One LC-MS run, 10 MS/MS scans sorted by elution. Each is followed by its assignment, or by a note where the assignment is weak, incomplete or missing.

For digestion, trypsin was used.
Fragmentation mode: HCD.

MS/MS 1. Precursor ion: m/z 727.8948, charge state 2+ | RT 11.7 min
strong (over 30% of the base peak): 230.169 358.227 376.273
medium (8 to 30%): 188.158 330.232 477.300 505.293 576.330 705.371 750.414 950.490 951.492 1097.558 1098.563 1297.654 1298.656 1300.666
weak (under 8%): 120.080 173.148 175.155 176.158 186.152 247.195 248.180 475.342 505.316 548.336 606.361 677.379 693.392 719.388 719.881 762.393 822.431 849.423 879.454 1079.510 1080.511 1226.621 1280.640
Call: [TMT6plex]-QFAEGSTEK[TMT6plex]
Estimated confidence: 0.99
Marked peaks: imm. F = 120.080, intact tag = 230.169, a1 = 330.232, b1 = 358.227, y1 = 376.273, a2 = 477.300, b2 = 505.293, y2 = 505.316, a3 = 548.336, b3 = 576.330, y3 = 606.361, a4 = 677.379, y4 = 693.392, b4 = 705.371, y5 = 750.414, b5 = 762.393, b6 = 849.423, y6 = 879.454, y7 = 950.490, y7 13C = 951.492, b8 = 1079.510, y8 = 1097.558

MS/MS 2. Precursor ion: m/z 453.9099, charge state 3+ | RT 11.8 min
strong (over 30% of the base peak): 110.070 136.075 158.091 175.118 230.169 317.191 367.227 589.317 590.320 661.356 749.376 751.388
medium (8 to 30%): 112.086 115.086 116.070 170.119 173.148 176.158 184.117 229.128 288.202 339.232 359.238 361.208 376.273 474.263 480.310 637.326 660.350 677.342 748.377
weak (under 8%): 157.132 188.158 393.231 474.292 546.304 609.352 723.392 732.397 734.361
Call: [TMT6plex]-HLENYDAIR
Estimated confidence: 0.99
Marked peaks: imm. H = 110.070, imm. R-NH3 = 112.086, imm. Y = 136.075, y1-NH3 = 158.091, y1 = 175.118, b1++ = 184.117, intact tag = 230.169, y2 = 288.202, a1 = 339.232, y3 = 359.238, b1 = 367.227, y4 = 474.263, b2 = 480.310, b3 = 609.352, y5 = 637.326, b4 = 723.392

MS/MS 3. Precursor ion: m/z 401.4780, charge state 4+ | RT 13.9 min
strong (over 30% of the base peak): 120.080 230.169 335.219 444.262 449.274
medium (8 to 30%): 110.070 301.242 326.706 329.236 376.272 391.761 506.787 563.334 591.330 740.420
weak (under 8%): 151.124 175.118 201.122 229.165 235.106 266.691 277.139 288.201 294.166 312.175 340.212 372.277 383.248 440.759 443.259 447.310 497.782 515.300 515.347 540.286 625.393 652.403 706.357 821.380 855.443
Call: [TMT6plex]-VDFDDIHRK[TMT6plex]
Estimated confidence: 0.99
Marked peaks: imm. H = 110.070, imm. F = 120.080, intact tag = 230.169, y2++ = 266.691, internal-HR = 294.166, a1 = 301.242, y3-NH3++ = 326.706, b1 = 329.236, y3++ = 335.219, y1 = 376.272, y4-NH3++ = 383.248, y4++ = 391.761, y5-NH3++ = 440.759, b2 = 444.262, y5++ = 449.274, y6-H2O++ = 497.782, y6++ = 506.787, y2-NH3 = 515.347, a3 = 563.334, b3 = 591.330, y3-NH3 = 652.403, b4 = 706.357, b5 = 821.380

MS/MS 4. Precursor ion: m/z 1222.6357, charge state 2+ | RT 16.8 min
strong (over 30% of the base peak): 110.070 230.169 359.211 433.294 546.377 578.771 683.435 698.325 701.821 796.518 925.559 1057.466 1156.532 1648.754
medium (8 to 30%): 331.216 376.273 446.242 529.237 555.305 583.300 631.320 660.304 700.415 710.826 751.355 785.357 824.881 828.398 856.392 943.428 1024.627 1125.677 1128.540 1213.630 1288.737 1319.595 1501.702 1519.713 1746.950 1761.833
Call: [TMT6plex]-ESHDSASNVYTVELHIGK[TMT6plex]
Estimated confidence: 0.99
Marked peaks: imm. H = 110.070, intact tag = 230.169, a1 = 331.216, b1 = 359.211, y1 = 376.273, y2 = 433.294, b2 = 446.242, y3 = 546.377, a3 = 555.305, b9++ = 578.771, b3 = 583.300, b10++ = 660.304, y4 = 683.435, b4 = 698.325, b11-H2O++ = 701.821, b11++ = 710.826, b12-H2O++ = 751.355, b5 = 785.357, y5 = 796.518, b13++ = 824.881, a6 = 828.398, b6 = 856.392, y6 = 925.559, b7 = 943.428, y7 = 1024.627, b8 = 1057.466, y8 = 1125.677, a9 = 1128.540, b9 = 1156.532, prec-H2O++ = 1213.630, y9 = 1288.737, b10 = 1319.595, b12-H2O = 1501.702, b12 = 1519.713, b13 = 1648.754, y14 = 1746.950, b14 = 1761.833

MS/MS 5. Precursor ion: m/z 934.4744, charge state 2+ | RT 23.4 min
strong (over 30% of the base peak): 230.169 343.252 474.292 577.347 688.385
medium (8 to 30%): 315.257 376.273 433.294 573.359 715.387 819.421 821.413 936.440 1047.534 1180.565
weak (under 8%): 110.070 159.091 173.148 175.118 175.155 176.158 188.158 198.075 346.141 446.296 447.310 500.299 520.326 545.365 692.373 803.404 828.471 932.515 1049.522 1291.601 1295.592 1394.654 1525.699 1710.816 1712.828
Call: [TMT6plex]-IMVDMLDEDGSGK[TMT6plex]
Estimated confidence: 0.99
Marked peaks: intact tag = 230.169, a1 = 315.257, b1 = 343.252, internal-MVD = 346.141, y1 = 376.273, y2 = 433.294, a2 = 446.296, b2 = 474.292, y3 = 520.326, a3 = 545.365, b3 = 573.359, y4 = 577.347, b4 = 688.385, y5 = 692.373, y6-H2O = 803.404, b5 = 819.421, y6 = 821.413, b6 = 932.515, y7 = 936.440, b7 = 1047.534, y8 = 1049.522, y9 = 1180.565, b9 = 1291.601, y10 = 1295.592, y11 = 1394.654, y12 = 1525.699

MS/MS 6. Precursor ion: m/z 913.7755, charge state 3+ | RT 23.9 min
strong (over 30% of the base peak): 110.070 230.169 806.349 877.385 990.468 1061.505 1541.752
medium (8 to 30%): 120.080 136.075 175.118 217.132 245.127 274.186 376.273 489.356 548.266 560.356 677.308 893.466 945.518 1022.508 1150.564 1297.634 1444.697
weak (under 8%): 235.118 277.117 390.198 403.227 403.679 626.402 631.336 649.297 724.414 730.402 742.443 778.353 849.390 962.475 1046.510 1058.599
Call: [TMT6plex]-C[Carbamidomethyl]SAEEALAHPFFQEYVVEEVR
Estimated confidence: 0.99
Marked peaks: imm. H = 110.070, imm. F = 120.080, imm. Y = 136.075, y1 = 175.118, internal-PF-CO = 217.132, intact tag = 230.169, internal-HP = 235.118, internal-PF = 245.127, y2 = 274.186, b1 = 390.198, y3 = 403.227, b3 = 548.266, y5 = 631.336, internal-PFFQE = 649.297, b4 = 677.308, y6 = 730.402, a5 = 778.353, b5 = 806.349, a6 = 849.390, b6 = 877.385, y7 = 893.466, a7 = 962.475, b7 = 990.468, y8 = 1022.508, b8 = 1061.505, y9 = 1150.564, y10 = 1297.634, y11 = 1444.697, y12 = 1541.752

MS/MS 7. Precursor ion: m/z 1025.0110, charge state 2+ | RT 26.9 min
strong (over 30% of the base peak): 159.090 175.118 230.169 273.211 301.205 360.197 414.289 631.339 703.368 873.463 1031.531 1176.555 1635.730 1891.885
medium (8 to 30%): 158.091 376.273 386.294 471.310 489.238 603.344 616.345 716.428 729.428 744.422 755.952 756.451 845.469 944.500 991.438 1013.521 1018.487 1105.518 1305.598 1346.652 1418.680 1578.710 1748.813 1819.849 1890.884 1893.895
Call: [TMT6plex]-ALGC[Carbamidomethyl]LEASWETIEQGR
Estimated confidence: 0.99
Marked peaks: y1-NH3 = 158.091, imm. W = 159.090, y1 = 175.118, intact tag = 230.169, a1 = 273.211, b1 = 301.205, y3 = 360.197, a2 = 386.294, b2 = 414.289, b3 = 471.310, y4 = 489.238, a4 = 603.344, b4 = 631.339, y6 = 703.368, a5 = 716.428, b5 = 744.422, a6 = 845.469, b6 = 873.463, b7 = 944.500, b8-H2O = 1013.521, y8 = 1018.487, b8 = 1031.531, y9 = 1105.518, y10 = 1176.555, y11 = 1305.598, b10 = 1346.652, y12 = 1418.680, y13 = 1578.710, y14 = 1635.730, y15 = 1748.813

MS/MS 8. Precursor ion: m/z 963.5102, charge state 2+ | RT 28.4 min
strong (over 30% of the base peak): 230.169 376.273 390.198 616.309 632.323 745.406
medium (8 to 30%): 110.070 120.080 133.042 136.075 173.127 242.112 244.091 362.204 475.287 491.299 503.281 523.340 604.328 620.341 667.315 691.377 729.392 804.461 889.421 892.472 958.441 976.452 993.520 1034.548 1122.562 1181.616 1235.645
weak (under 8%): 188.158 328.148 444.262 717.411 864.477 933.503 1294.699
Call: [TMT6plex]-C[Carbamidomethyl]LELFTELAEDK[TMT6plex]
Estimated confidence: 0.99
Marked peaks: imm. F = 120.080, imm. C(cam) = 133.042, intact tag = 230.169, a1 = 362.204, y1 = 376.273, b1 = 390.198, a2 = 475.287, y2 = 491.299, b2 = 503.281, a3 = 604.328, y3 = 620.341, b3 = 632.323, y4 = 691.377, a4 = 717.411, b4 = 745.406, y5 = 804.461, a5 = 864.477, b5 = 892.472, y6 = 933.503, b6 = 993.520, y7 = 1034.548, b7 = 1122.562, y8 = 1181.616, b8 = 1235.645, y9 = 1294.699

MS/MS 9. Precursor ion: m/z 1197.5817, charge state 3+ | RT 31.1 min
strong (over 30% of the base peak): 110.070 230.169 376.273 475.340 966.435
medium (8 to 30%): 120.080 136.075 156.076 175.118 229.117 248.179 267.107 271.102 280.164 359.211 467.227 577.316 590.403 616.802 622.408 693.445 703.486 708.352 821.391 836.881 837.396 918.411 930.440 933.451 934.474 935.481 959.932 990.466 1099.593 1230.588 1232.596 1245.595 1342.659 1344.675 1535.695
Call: [TMT6plex]-WATDGTEITTDDHYTVETDSFSSVLTIK[TMT6plex]
Estimated confidence: 0.90
Marked peaks: imm. H = 110.070, imm. F = 120.080, imm. Y = 136.075, intact tag = 230.169, y1 = 376.273, y3 = 590.403, y4 = 703.486, b13++ = 836.881, b14++ = 918.411, b15-H2O++ = 959.932, b7 = 990.466, b12 = 1535.695

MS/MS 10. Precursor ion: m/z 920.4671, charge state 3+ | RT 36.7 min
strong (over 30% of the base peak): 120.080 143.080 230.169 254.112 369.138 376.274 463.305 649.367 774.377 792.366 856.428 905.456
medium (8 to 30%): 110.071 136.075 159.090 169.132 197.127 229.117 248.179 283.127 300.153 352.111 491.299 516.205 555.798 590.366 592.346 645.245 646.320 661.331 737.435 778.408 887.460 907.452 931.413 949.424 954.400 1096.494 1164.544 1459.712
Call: [TMT6plex]-QSSEMIPVAQPSVMDDIEVWLR
Estimated confidence: 0.60
Other contenders: [TMT6plex]-GQSQDYRGGK[TMT6plex]NSTWSGESK[TMT6plex] 0.10
Marked peaks for the leading candidate: imm. W = 159.090, intact tag = 230.169, b4 = 661.331, b5-H2O = 774.377, b5 = 792.366, b6-H2O = 887.460, b6 = 905.456, y12 = 1459.712